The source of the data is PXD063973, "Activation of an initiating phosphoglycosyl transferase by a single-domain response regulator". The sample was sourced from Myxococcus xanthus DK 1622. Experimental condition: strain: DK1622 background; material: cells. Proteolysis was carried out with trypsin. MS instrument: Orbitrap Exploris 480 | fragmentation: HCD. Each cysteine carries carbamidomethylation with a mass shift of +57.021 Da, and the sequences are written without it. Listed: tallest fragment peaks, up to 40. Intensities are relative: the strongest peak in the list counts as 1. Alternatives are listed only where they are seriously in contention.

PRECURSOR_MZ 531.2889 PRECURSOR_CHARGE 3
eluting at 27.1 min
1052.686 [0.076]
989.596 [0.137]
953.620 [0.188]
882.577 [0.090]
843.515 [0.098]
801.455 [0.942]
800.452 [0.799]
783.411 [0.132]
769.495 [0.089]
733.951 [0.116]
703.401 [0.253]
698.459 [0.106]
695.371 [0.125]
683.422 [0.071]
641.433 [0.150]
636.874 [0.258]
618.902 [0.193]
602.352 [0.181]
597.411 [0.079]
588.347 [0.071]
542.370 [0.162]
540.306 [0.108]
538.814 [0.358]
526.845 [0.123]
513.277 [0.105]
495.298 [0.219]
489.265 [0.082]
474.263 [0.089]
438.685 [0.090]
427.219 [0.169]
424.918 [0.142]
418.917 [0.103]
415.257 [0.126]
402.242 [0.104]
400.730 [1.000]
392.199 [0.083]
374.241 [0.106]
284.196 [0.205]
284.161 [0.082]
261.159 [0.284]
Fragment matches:
y5: 597.411
y6: 698.459
y9: 989.596
y9²⁺: 495.298
y10²⁺: 538.814
y11²⁺: 588.347
y12²⁺: 636.874
y12³⁺: 424.918
Assignment: DGFPVSPGHTLVIPR
Probability: 0.90
Chemical formula: C73H114N20O20; Calculated mass: 1590.8518 Da; Precursor error: -4.4 ppm; Intensity explained: 17%; Cleavages seen: 6 of 14; From protein: Helicase, DEAD/DEAH family (MXAN_0787, Q1DE73); Protein's organism: Myxococcus xanthus; Order not shown by the fragments: D1-F3, P7-H9, L11-R15